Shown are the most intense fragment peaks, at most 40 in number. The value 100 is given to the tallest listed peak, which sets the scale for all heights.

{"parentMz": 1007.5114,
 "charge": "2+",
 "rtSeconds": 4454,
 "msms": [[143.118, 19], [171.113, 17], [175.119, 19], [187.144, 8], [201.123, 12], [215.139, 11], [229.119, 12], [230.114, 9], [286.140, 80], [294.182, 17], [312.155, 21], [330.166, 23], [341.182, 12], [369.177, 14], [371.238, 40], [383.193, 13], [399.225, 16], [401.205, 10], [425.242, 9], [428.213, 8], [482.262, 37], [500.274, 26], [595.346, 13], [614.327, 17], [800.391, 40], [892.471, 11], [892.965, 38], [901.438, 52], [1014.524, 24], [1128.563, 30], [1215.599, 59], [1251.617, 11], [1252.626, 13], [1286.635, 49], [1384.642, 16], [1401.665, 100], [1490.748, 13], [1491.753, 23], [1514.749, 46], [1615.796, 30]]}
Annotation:
175.119: y1
371.238: y3
614.327: y5
800.391: y7
901.438: y8
1014.524: y9
1128.563: y10
1215.599: y11
1286.635: y12
1401.665: y13
1615.796: y15
171.113: b2
286.140: b3
399.225: b4
500.274: b5
1514.749: b15
1384.642: y13-NH3
482.262: b5-H2O
595.346: b6-H2O
143.118: a2
187.144: LT-CO internal
201.123: DL-CO internal
215.139: LT internal
229.119: DL internal
312.155: DLT-H2O internal
330.166: DLT internal
401.205: TIDA internal
Match: AVDLTIDASNLTGENEPVR (confidence 99%)
Chemical formula: C84H140N24O33; Precursor error: +3.4 ppm; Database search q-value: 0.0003; Measured neutral mass: 2013.008 Da; Residues the ladder does not order: A1-V2, G13-E14, P17-V18

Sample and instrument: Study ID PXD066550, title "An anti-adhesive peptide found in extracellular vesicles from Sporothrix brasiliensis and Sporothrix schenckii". Sampled organism(s): Sporothrix sp. The protease used was trypsin. How were the spectra acquired? On Orbitrap Exploris 480, using HCD.